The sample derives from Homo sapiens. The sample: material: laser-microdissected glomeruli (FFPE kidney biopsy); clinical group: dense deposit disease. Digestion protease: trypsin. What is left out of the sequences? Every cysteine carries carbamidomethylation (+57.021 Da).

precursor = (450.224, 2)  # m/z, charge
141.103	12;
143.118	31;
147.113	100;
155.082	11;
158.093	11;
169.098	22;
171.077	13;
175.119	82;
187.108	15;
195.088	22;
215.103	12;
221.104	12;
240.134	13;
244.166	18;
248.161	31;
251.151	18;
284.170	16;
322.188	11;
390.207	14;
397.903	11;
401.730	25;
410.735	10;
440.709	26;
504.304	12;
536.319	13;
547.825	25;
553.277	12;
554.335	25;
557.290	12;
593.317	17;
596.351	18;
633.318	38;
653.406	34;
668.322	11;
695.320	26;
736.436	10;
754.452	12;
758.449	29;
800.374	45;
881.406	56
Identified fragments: 147.113 = y1, 284.170 = y2, 557.290 = y4, 800.374 = y6, 215.103 = b2, 668.322 = y5-NH3, 187.108 = a2
Top hit: VDQICHK
Est. probability: 99%
Competing matches: none
Modified residues: only the fixed ones | Theoretical neutral mass: 898.4331 Da | Bonds covered: 5 of 6 | From protein: SUMO-activating enzyme subunit 1 (SAE1, Q9UBE0) | Organism: Homo sapiens | Observed mass: 898.433 Da